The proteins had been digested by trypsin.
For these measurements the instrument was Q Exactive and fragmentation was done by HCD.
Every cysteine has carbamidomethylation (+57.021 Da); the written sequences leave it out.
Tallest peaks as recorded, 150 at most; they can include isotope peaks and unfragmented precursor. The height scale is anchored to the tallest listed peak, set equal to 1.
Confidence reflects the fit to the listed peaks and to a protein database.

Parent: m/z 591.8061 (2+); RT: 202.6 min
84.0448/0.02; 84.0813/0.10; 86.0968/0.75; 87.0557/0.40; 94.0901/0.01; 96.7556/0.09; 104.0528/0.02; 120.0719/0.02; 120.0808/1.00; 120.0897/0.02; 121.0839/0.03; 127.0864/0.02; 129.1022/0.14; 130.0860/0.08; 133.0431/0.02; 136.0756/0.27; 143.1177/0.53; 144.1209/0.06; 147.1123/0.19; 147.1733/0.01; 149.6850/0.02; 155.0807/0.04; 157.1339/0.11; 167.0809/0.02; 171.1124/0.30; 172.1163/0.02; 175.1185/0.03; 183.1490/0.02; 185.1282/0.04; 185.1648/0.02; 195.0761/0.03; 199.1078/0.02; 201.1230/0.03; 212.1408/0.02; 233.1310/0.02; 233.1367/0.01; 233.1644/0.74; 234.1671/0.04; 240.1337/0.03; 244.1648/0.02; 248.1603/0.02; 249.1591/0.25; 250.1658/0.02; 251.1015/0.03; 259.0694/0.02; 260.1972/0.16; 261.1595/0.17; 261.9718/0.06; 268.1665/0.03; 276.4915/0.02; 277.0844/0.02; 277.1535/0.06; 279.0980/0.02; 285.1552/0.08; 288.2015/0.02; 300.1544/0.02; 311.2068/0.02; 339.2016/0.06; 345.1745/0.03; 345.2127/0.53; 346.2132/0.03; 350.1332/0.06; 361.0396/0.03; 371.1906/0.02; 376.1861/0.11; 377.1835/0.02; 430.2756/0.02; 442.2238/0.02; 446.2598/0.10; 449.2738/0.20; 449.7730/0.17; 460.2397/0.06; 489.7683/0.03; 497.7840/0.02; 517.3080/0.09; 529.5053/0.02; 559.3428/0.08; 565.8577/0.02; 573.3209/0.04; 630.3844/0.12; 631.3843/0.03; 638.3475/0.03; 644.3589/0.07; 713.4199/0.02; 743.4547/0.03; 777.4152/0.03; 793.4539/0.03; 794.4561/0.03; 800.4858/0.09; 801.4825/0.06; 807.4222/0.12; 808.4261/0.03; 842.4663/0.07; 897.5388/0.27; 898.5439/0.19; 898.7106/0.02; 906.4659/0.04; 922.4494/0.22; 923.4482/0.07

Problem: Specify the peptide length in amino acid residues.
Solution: Number of residues: 10.

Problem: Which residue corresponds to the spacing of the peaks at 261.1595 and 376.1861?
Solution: Observed difference: 115.0266. Matching residue: aspartate (D). Residue mass: 115.0269.

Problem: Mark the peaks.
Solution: 147.1123 y1, 248.1603 y2, 345.2127 y3, 460.2397 y4, 573.3209 y5, 644.3589 y6, 807.4222 y7, 922.4494 y8, 261.1595 b2, 376.1861 b3, 129.1022 y1-H2O, 130.0860 y1-NH3, 442.2238 y4-H2O, 233.1644 a2, 157.1339 internal-AI-CO, 185.1282 internal-AI, 199.1078 internal-PT, 251.1015 internal-DY-CO, 279.0980 internal-DY, 300.1544 internal-AID, 350.1332 internal-DYA, 84.0813 imm K-NH3, 86.0968 imm L/I, 120.0808 imm F, 136.0756 imm Y, 121.0839 imm F iso1, 234.1671 a2 iso1, 346.2132 y3 iso1, 808.4261 y7 iso1, 923.4482 y8 iso1

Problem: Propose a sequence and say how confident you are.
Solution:
* FLDYAIDPTK (secure, 99%)
Likely co-fragmented peptide: GLNPGLAIGEIK (2+), giving 171.1124 b2, 260.1972 y2, 285.1552 b3, 446.2598 y4, 559.3428 y5, 630.3844 y6, 793.4539 b9, 800.4858 y8, 897.5388 y9